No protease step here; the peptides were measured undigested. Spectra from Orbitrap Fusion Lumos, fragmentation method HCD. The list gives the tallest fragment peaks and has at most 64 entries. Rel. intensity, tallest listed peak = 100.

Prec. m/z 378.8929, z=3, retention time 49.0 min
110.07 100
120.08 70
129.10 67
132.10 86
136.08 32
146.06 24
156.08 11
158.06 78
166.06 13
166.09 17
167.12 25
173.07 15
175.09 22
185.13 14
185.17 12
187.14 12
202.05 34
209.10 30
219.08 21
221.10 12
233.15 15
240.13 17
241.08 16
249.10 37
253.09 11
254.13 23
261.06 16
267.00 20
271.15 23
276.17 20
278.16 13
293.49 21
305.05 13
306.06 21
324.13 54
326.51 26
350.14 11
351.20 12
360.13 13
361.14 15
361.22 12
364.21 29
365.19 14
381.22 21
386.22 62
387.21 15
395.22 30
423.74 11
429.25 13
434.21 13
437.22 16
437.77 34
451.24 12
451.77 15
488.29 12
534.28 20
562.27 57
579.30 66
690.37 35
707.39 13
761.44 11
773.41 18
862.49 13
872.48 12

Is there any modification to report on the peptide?
Nope.

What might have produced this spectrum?
NRYQKVLTL (prob. 99%)

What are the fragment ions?
ion	m/z
y1	132.10
imm. Y	136.08
y2	233.15
b2-17	254.13
b2	271.15
b6-18^2	386.22
b6^2	395.22
b3	434.21
b7^2	451.77
a4	534.28
b4	562.27
b5	690.37

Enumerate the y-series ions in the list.
y1 and y2.

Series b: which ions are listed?
b2, b3, b4, b5, b6 and b7.